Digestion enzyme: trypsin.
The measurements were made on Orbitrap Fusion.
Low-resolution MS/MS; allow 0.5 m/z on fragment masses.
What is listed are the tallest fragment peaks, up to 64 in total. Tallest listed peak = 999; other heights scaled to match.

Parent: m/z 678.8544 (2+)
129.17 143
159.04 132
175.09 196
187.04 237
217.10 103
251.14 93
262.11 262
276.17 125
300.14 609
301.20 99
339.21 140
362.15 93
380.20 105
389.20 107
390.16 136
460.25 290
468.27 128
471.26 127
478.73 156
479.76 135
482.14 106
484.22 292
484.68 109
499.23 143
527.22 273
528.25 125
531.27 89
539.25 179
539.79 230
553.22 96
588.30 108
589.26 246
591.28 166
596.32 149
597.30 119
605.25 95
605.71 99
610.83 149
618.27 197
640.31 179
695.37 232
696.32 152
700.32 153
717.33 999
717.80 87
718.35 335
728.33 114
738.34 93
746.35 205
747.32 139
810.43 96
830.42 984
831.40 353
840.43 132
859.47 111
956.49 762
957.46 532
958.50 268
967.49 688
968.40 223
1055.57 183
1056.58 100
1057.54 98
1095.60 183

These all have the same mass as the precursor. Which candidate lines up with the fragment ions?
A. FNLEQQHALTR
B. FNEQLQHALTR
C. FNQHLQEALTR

FNQHLQEALTR, choice C.

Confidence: confident
Ion assignments:
| m/z | ion |
|---|---|
| 175.09 | y1 |
| 262.11 | b2 |
| 276.17 | y2 |
| 362.15 | a3 |
| 389.20 | y3 |
| 390.16 | b3 |
| 460.25 | y4 |
| 484.22 | y8^2 |
| 499.23 | a4 |
| 527.22 | b4 |
| 528.25 | b4 M+1 |
| 589.26 | y5 |
| 605.25 | y10^2 |
| 640.31 | b5 |
| 700.32 | y6-17 |
| 717.33 | y6 |
| 830.42 | y7 |
| 831.40 | y7 M+1 |
| 967.49 | y8 |
| 1095.60 | y9 |